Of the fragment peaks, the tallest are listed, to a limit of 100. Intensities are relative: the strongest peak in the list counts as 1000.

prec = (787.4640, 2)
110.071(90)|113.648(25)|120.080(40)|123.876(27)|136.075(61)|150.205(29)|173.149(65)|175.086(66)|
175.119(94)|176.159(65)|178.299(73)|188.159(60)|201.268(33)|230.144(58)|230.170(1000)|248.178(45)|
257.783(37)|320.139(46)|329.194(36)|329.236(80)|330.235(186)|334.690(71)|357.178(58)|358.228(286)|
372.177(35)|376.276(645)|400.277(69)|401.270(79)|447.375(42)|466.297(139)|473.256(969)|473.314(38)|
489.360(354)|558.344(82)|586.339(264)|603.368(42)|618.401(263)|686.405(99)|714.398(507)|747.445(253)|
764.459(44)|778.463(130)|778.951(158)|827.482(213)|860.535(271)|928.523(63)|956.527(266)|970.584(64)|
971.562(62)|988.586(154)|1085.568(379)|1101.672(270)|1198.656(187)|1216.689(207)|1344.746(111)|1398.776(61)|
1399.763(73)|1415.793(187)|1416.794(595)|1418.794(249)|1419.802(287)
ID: [+229.1629]-QDLQLEELK[+229.1629], confident, 99%
PTMs: a TMT 6/10/11-plex tag on the N-terminus and a TMT 6/10/11-plex tag on K9; Elemental formula: C64[13C]8H122N14[15N]2O22; Calculated monoisotopic mass: 1572.9129 Da; Precursor error: +0.4 ppm; Measured neutral mass: 1572.913 Da; Peptide ends: one end was not made by the enzyme; Residues whose order the peaks leave open: none
Peak annotations: whole tag 230.170; a1+ 330.235; internal DLQ 357.178; b1+ 358.228; internal LEE 372.177; y1+ 376.276; b2+ 473.256; y2+ 489.360; a3+ 558.344; b3+ 586.339; y3+ 618.401; a4+ 686.405; b4+ 714.398; y4+ 747.445; precursor-H2O++ 778.463; precursor-NH3++ 778.951; b5+ 827.482; y5+ 860.535; b6+ 956.527; y6-H2O+ 970.584; y6-NH3+ 971.562; y6+ 988.586; b7+ 1085.568; y7+ 1101.672; b8+ 1198.656; y8+ 1216.689

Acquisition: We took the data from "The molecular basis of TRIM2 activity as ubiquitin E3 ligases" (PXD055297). The study covers Homo sapiens and Mus musculus. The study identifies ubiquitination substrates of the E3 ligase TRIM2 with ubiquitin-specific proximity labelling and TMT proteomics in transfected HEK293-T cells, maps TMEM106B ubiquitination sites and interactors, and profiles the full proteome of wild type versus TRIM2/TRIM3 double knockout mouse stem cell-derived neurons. Conditions of this sample: method: TMT isobaric labelling, high pH reversed-phase fractionation, nanoLC-MS/MS DDA; fraction: fraction 10. Enzyme used for proteolysis: trypsin. Fragmentation method: HCD.